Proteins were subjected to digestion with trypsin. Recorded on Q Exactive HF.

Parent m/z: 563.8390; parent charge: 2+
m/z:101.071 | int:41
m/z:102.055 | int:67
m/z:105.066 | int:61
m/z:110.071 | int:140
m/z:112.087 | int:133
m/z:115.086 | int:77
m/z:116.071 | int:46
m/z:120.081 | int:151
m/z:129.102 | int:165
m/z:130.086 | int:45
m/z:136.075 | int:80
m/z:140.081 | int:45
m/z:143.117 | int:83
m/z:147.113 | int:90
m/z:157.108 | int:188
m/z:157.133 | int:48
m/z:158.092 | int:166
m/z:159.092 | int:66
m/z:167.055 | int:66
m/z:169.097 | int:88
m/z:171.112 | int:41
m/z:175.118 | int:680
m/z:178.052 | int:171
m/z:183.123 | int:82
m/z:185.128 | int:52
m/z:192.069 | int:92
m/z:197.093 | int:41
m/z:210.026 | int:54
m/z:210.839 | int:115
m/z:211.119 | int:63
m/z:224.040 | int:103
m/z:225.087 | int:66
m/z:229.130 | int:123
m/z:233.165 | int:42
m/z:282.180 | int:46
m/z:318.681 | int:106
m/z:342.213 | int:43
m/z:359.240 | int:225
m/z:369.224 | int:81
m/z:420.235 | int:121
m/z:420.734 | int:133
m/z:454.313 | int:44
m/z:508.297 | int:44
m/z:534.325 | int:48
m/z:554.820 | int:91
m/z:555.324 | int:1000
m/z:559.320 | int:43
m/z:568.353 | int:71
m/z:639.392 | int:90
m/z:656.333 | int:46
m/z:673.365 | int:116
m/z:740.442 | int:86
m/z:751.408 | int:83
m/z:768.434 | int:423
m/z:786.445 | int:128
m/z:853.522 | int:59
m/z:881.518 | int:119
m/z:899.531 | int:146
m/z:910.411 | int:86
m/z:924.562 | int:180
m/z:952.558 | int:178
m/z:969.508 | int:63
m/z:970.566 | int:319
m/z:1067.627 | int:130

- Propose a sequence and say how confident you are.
  RALINAELAR
Conf.: 0.99
Alternative assignments: nothing close

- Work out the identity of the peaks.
  102.055 imm E; 112.087 imm R-NH3; 157.108 y1-H2O; 157.133 int. AL-CO; 158.092 y1-NH3; 175.118 y1; 185.128 int. AL; 211.119 b2-NH3; 229.130 y2-NH3; 342.213 y3-NH3; 359.240 y3; 454.313 b4; 555.324 prec-NH3++; 559.320 y5; 568.353 b5; 639.392 b6; 656.333 y6-NH3; 673.365 y6; 740.442 a7; 751.408 b7-NH3; 768.434 b7; 786.445 y7; 853.522 a8; 881.518 b8; 899.531 y8; 924.562 a9; 952.558 b9; 970.566 y9

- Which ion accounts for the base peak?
  The annotation at m/z 555.324 is prec-NH3++, which stands for the whole peptide after loss of ammonia.

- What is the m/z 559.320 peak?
  Peak at m/z 559.320, assigned y5: the last 5 residues (AELAR), charge 1+.

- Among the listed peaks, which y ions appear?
  y1, y3, y5, y6, y7, y8 and y9.